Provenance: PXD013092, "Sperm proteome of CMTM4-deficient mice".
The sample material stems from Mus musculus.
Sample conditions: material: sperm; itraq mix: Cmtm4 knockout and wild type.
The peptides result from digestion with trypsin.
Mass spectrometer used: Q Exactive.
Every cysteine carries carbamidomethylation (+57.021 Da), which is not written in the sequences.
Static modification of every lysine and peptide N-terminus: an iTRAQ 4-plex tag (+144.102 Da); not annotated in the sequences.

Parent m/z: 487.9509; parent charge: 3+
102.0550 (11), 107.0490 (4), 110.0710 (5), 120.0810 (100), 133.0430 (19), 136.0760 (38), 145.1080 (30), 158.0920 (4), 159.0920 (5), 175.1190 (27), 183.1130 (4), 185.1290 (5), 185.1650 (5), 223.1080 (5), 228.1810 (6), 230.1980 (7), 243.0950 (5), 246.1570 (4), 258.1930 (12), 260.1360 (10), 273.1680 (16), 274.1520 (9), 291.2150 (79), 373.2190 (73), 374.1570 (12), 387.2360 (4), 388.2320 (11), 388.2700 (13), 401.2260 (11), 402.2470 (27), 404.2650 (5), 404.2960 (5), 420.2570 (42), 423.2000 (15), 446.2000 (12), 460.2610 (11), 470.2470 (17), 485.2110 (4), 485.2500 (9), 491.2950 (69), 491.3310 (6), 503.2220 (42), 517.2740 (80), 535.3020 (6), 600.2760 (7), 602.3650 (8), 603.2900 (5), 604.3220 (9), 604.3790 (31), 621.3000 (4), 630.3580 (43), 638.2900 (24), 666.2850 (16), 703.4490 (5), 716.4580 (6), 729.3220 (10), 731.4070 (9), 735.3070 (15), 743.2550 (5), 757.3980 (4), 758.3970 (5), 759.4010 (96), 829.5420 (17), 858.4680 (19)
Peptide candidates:
#1 ISGDLEVLAEK, near certain, 99%
Modified residues: only the fixed ones | Molecular formula: C59[13C]6H112N14[15N]2O21 | Mass error: -1.5 ppm | Share of listed intensity explained: 47% | Backbone bonds with an ion: 9 of 10 | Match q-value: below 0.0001 | Measured neutral mass: 1460.831 Da
Peaks accounted for:
102.0550 11 imm E
107.0490 4 unassigned
110.0710 5 unassigned
120.0810 100 unassigned
133.0430 19 unassigned
136.0760 38 unassigned
145.1080 30 whole tag
158.0920 4 unassigned
159.0920 5 unassigned
175.1190 27 unassigned
183.1130 4 unassigned
185.1290 5 internal LA
185.1650 5 unassigned
223.1080 5 unassigned
228.1810 6 unassigned
230.1980 7 a1
243.0950 5 unassigned
246.1570 4 unassigned
258.1930 12 b1
260.1360 10 unassigned
273.1680 16 unassigned
274.1520 9 unassigned
291.2150 79 y1
373.2190 73 unassigned
374.1570 12 unassigned
387.2360 4 unassigned
388.2320 11 unassigned
388.2700 13 unassigned
401.2260 11 unassigned
402.2470 27 b3
404.2650 5 unassigned
404.2960 5 unassigned
420.2570 42 y2
423.2000 15 unassigned
446.2000 12 unassigned
460.2610 11 unassigned
470.2470 17 unassigned
485.2110 4 unassigned
485.2500 9 unassigned
491.2950 69 y3
491.3310 6 unassigned
503.2220 42 unassigned
517.2740 80 b4
535.3020 6 unassigned
600.2760 7 unassigned
602.3650 8 a5
603.2900 5 unassigned
604.3220 9 unassigned
604.3790 31 y4
621.3000 4 unassigned
630.3580 43 b5
638.2900 24 unassigned
666.2850 16 unassigned
703.4490 5 y5
716.4580 6 unassigned
729.3220 10 unassigned
731.4070 9 a6
735.3070 15 unassigned
743.2550 5 unassigned
757.3980 4 unassigned
758.3970 5 unassigned
759.4010 96 b6
829.5420 17 unassigned
858.4680 19 b7